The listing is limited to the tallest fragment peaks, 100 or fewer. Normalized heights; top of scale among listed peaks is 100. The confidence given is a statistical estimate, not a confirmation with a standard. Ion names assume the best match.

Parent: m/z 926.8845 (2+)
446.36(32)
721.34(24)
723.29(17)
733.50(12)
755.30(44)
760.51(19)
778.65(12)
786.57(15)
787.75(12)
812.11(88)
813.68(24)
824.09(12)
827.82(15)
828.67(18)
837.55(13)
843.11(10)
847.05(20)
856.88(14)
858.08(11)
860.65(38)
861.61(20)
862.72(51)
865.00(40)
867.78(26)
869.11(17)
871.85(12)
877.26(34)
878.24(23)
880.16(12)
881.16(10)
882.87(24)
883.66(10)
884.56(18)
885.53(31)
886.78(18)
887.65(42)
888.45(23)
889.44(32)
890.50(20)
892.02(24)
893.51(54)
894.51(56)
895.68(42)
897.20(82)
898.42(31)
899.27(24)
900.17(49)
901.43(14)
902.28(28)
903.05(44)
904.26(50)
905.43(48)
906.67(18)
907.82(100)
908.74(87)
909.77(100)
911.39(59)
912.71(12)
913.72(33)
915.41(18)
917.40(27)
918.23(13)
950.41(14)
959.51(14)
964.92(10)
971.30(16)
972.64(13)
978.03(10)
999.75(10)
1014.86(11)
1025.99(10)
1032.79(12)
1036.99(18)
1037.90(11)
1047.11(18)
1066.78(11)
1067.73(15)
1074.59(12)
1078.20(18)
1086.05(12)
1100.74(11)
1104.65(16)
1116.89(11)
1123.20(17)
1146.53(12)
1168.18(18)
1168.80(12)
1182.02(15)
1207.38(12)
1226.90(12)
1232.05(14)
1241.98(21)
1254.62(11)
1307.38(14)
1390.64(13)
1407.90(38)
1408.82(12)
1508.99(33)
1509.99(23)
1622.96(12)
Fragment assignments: 446.36 is y4+, 733.50 is y7+ +EGT, 1066.78 is y10+ +AM[Oxidation]D, 1508.99 is y14+, 755.30 is y14++, 1622.96 is y15+ +N, 812.11 is y15++, 1407.90 is b13+, 1408.82 is b13+ 13C, 1509.99 is y14+ 13C
Ranking:
1. MVNPEDTAM[Oxidation]DEGTPDSK | 90%
Modified residues: oxidation on M9; Calculated mass: 1851.7503 Da; Bonds covered: 5 of 16; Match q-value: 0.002; Source protein: Armadillo-like repeats domain-containing protein (SELMODRAFT_437286, D8QPW2); Residues: 339-355

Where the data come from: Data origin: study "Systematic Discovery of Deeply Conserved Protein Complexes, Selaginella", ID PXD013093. The sample material stems from Selaginella moellendorffii. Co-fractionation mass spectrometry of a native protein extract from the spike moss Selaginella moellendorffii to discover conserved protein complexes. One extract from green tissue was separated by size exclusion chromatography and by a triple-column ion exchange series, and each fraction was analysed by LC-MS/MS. Recorded for this sample: run type: fraction series; material: green tissue; extract: native protein extract, size exclusion chromatography; fraction: SEC fraction 20. Proteolytic enzyme: trypsin. Recorded on Orbitrap Fusion Lumos. Fragment m/z values are accurate only to about 0.5.